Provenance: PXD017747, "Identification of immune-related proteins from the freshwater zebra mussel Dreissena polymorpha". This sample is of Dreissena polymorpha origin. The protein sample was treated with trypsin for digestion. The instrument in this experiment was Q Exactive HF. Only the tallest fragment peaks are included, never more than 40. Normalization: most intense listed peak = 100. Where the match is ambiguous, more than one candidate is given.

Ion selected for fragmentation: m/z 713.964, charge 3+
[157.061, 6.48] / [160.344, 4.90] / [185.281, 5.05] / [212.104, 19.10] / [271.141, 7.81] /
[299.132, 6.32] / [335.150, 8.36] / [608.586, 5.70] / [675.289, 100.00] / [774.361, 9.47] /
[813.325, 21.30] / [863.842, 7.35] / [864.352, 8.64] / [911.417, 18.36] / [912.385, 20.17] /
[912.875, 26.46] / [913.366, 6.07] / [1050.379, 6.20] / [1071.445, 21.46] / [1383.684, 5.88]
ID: AASSPTGAEC(+57.02)HC(+57.02)HVPNEC(+57.02)R
Probability correct: 0.90
Mods: carbamidomethylation on C10, carbamidomethylation on C12 and carbamidomethylation on C18
Formula: C83H130N30O31S3
Theoretical neutral mass: 2138.8680 Da
Share of listed intensity explained: 74%
Bond coverage: 8 of 18
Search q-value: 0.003
Order not shown by the fragments: A1-S4, G7-H11, P15-E17, C18-R19
Peaks accounted for:
y2: 335.15
y5: 675.29
y6: 774.36
y7: 911.42
y8: 1071.45
y13++: 813.33
y14++: 863.84
y15++: 912.39
b3-H2O: 212.10
b4-H2O: 299.13